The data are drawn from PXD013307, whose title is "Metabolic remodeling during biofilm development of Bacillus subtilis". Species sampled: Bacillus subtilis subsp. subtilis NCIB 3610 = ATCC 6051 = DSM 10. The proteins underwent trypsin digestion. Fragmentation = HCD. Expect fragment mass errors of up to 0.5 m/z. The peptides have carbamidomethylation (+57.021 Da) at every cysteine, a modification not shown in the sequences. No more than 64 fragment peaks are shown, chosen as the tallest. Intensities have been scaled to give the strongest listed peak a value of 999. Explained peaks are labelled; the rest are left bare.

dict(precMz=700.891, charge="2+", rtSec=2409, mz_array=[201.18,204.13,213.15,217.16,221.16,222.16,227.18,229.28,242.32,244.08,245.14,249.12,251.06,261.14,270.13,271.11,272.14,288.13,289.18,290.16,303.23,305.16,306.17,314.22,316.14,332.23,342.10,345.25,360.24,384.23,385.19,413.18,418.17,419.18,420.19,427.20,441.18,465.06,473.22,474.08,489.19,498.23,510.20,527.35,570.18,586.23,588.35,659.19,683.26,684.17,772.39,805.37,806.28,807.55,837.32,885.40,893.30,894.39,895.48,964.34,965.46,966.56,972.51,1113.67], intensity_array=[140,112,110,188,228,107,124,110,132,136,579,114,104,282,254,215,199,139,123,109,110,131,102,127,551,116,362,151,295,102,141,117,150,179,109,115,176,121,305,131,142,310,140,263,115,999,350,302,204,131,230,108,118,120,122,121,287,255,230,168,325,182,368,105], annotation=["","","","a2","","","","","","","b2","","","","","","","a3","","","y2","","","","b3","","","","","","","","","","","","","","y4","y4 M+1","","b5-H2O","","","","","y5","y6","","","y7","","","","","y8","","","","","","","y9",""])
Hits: {"DEALSLIAN(+0.98)GLRK": 0.95}
Molecular formula: C60H105N17O21
Theoretical neutral mass: 1399.7671 Da
Bonds covered: 9 of 12
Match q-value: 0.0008
Protein match: Gamma-glutamyl phosphate reductase (proA, P39821)
Taxon: Bacillus subtilis
Residues the ladder does not order: D1-E2, G10-L11, R12-K13